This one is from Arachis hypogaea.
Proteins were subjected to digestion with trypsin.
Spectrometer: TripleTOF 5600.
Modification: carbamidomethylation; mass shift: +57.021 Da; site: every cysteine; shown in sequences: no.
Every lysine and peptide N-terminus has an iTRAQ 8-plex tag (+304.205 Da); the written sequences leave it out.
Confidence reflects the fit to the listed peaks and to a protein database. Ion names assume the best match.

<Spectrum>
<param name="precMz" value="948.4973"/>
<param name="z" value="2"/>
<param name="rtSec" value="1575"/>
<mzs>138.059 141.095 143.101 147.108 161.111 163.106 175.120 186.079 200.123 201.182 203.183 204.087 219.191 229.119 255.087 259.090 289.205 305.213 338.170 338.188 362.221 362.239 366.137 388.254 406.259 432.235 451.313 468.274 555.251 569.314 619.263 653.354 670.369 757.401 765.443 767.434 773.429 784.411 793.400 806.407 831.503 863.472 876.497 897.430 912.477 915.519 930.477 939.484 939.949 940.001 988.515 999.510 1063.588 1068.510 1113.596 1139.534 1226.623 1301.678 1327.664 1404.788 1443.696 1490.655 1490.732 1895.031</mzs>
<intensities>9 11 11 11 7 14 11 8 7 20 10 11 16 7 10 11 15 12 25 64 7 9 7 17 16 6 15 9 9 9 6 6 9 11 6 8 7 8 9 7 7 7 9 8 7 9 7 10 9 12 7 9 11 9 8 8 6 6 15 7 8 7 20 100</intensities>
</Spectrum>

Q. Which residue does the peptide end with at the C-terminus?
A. It is arginine (R).

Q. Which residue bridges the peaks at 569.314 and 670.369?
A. Gap of 101.055 observed, consistent with residue mass 101.048 for threonine (T).

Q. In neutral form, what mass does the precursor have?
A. Take the m/z, subtract 1.00728, multiply what remains by 2, and you get 1894.980 Da.

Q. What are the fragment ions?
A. 175.120 y1 +R, 338.188 y2 +Y, 1068.510 y9, 1139.534 y10 +A, 406.259 b1 +T, 569.314 b2 +Y, 670.369 b3 +T, 757.401 b4 +S, 999.510 b7 +AGN, 1226.623 b9-NH3, 939.484 parent-H2O 2+, 939.949 parent-NH3 2+, 305.213 intact tag

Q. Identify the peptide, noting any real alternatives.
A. {"TYTSAGNLMSLDYR": "99%"}

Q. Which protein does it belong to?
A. Amine oxidase domain-containing protein (Ahy_A03g014103, A0A445DX77), residues 227 to 240; it is shared, with other genes numbering 1.